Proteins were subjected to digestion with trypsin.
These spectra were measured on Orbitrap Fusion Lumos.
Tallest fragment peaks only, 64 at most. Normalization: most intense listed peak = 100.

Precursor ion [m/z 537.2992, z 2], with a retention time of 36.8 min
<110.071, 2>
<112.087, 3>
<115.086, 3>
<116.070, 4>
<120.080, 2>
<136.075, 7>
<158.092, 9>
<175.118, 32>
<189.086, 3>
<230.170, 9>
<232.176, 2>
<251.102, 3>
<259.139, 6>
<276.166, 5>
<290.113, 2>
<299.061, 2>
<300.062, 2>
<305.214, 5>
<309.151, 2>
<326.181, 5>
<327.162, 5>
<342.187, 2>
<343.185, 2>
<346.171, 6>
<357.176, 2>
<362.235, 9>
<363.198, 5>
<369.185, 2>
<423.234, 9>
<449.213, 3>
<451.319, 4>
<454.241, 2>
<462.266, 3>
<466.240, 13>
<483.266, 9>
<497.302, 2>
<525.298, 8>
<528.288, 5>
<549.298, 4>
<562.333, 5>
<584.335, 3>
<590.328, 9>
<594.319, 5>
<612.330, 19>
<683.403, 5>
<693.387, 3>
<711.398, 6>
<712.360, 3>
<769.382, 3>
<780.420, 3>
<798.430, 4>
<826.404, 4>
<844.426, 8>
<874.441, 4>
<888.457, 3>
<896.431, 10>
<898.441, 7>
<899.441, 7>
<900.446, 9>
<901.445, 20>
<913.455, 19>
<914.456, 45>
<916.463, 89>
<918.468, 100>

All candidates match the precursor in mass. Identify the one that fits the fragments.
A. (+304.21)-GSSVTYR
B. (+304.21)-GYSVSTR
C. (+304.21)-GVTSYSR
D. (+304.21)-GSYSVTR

Option B.

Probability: 99%
Fragment assignments:
imm. R-NH3: 112.087
imm. Y: 136.075
y1-NH3: 158.092
y1: 175.118
y2-NH3: 259.139
y2: 276.166
intact tag: 305.214
y3-NH3: 346.171
b1: 362.235
y3: 363.198
y4: 462.266
a2: 497.302
b2: 525.298
precursor-H2O^2: 528.288
y5: 549.298
a3: 584.335
b3-H2O: 594.319
b3: 612.330
a4: 683.403
b4-H2O: 693.387
b4: 711.398
y6: 712.360
b5-H2O: 780.420
b5: 798.430